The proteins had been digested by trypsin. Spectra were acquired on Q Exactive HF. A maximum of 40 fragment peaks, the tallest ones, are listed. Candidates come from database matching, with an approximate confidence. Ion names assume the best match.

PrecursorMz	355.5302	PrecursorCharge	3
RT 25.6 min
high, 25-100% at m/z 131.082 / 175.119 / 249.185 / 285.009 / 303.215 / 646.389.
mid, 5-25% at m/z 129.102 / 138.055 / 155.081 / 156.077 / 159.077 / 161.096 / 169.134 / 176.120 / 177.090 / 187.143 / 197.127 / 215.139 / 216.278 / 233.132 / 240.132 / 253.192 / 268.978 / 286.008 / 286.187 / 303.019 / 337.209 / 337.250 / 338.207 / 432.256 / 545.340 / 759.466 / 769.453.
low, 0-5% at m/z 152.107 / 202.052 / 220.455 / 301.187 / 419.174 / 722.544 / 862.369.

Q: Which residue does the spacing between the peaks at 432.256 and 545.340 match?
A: It works out to 113.084, which fits leucine or isoleucine (L/I) (residue mass 113.084).

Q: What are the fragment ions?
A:
| m/z | ion |
|---|---|
| 175.12 | y(1) +R |
| 303.22 | y(2) +K |
| 432.26 | y(3) +E |
| 545.34 | y(4) +I |
| 646.39 | y(5) +T |
| 759.47 | y(6) +I |
| 159.08 | b(2) +SA |
| 286.19 | y(2)-NH3 |
| 131.08 | a(2) |

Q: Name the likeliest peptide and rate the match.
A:
#1 SAM[+15.9949]ITIEKR (99%)